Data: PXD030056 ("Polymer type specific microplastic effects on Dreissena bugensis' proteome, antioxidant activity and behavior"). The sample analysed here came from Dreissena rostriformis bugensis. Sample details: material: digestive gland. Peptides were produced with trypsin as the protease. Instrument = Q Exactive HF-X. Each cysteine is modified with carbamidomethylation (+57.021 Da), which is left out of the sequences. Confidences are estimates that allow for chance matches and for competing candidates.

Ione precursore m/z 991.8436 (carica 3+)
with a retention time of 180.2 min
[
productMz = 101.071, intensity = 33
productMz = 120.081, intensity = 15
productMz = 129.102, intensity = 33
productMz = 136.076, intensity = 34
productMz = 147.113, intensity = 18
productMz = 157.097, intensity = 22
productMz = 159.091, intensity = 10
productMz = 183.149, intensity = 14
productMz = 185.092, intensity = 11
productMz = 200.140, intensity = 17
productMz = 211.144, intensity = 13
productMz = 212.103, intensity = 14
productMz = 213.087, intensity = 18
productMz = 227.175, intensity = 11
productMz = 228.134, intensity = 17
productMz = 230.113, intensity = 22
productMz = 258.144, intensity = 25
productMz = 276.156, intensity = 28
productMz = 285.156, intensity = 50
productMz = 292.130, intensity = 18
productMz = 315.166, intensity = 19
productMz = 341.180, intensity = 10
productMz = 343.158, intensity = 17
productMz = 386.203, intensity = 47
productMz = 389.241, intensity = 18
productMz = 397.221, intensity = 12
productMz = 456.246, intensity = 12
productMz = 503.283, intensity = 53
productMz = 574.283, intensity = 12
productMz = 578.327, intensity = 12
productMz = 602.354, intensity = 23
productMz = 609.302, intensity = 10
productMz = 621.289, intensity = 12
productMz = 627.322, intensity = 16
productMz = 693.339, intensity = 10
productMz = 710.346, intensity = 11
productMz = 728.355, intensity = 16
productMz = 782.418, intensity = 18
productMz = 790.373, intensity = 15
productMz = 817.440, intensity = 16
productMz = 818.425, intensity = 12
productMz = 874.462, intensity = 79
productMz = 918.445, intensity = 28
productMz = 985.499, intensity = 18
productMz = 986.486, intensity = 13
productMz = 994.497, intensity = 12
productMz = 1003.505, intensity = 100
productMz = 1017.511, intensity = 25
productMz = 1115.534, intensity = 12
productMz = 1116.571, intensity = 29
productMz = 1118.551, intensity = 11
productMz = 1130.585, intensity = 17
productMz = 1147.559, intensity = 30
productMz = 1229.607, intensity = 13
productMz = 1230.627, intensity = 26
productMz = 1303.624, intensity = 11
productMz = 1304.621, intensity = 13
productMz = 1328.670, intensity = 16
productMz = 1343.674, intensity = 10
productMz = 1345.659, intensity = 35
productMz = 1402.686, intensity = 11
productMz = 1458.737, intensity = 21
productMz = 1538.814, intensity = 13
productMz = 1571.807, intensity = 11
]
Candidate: GVQTPIWTEYQVIIDNIEGSQVNIEK
Match probability: 0.99
Runners-up: none found
Monoisotopic mass: 2972.5131 Da | Precursor error: -1.4 ppm | Explained intensity: 72% | Observed mass: 2972.509 Da
Fragment assignments: y1+ (147.113) | y2+ (276.156) | y3+ (389.241) | y4+ (503.283) | y5+ (602.354) | y7+ (817.440) | y8+ (874.462) | y9+ (1003.505) | y11+ (1230.627) | y12+ (1345.659) | y13+ (1458.737) | y14+ (1571.807) | b2+ (157.097) | b3+ (285.156) | b4+ (386.203) | b7+ (782.418) | b11+ (1303.624) | b12+ (1402.686) | y2-H2O+ (258.144) | y9-H2O+ (985.499) | y9-NH3+ (986.486) | b6-H2O+ (578.327) | b9-H2O+ (994.497) | a2+ (129.102) | internal PI-CO (183.149) | internal VQ-CO (200.140) | internal PI (211.144) | internal QT-H2O (212.103) | internal II (227.175) | internal VQ (228.134) | internal QT (230.113) | internal YQ (292.130) | internal SQV (315.166) | internal PIW (397.221) | internal IIDN (456.246) | internal PIWTEY (790.373) | Imm-Q (101.071) | Imm-Y (136.076) | Imm-W (159.091) | b11+ isotope (1304.621)